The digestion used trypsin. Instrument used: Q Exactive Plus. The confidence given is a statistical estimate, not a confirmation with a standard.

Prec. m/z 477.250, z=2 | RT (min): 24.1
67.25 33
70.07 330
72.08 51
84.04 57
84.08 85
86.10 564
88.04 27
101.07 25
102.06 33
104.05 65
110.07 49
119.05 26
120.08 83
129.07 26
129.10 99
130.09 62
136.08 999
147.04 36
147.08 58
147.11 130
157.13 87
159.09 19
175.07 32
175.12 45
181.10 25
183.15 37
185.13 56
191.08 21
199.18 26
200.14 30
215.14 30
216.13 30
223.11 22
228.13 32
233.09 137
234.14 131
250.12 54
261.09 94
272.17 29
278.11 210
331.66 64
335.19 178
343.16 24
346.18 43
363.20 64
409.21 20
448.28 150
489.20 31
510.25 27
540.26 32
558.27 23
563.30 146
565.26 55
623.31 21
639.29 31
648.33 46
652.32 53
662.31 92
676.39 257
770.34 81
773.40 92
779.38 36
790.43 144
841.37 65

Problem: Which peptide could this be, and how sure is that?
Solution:
1. YNLDITSK (high)

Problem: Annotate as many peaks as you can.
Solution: 136.08 imm Y; 86.10 imm L/I; 676.39 y6+; 278.11 b2+; 335.19 y3+; 448.28 y4+; 563.30 y5+; 790.43 y7+; 234.14 y2+; 147.11 y1+; 129.10 y1-H2O+; 261.09 b2-NH3+; 773.40 y7-NH3+; 84.08 imm K-NH3; 130.09 y1-NH3+; 250.12 a2+; 228.13 NL internal; 489.20 b4-NH3+; 216.13 y2-H2O+; 200.14 NL-CO internal; 215.14 IT internal; 88.04 imm D; 343.16 NLD internal
Another precursor seems to contribute: IAMETFDK, 2+, precursor 477.73. Ions: 185.13 b2+; 409.21 y3+; 510.25 y4+; 639.29 y5+; 770.34 y6+; 841.37 y7+